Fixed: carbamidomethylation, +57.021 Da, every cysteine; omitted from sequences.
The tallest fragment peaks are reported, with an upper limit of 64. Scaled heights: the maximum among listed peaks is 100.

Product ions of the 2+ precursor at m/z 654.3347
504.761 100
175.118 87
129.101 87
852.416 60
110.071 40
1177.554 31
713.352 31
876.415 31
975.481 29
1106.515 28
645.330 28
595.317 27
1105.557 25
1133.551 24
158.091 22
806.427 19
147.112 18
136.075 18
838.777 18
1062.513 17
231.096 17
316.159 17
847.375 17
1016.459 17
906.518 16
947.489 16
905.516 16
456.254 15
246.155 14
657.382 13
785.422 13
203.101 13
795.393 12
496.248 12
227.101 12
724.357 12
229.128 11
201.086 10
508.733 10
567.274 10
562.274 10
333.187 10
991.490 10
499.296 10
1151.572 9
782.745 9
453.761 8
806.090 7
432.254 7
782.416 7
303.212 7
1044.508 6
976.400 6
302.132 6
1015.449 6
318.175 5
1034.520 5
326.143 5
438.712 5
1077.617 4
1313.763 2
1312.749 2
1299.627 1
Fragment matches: 175.118 y1; 246.155 y2; 333.187 y3; 432.254 y4; 595.317 y5; 724.357 y6; 795.393 y7; 852.416 y8; 504.761 y9^2+; 562.274 y10^2+; 456.254 b4; 713.352 b7; 876.415 b8; 438.712 b8^2+; 975.481 b9; 1062.513 b10; 1133.551 b11; 567.274 b11^2+; 158.091 y1-17; 229.128 y2-17; 316.159 y3-17; 991.490 y9-17; 1106.515 y10-17; 1177.554 y11-17; 496.248 b5-17; 1044.508 b10-18; 947.489 a9; 1034.520 a10; 1105.557 a11; 645.330 parent-18^2+; 201.086 int(AE); 136.075 imm Y
Best candidate: IADRGAEYVSAR, probability 99%
Matched intensity: 64%; Backbone bonds with an ion: 10 of 11; Species: Homo sapiens; Measured neutral mass: 1306.655 Da; Order taken from the database: I1-A2

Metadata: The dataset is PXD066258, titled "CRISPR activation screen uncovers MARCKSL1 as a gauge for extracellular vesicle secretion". Sampled organism(s): Homo sapiens. The protein sample was treated with trypsin for digestion. Fragmentation method: HCD.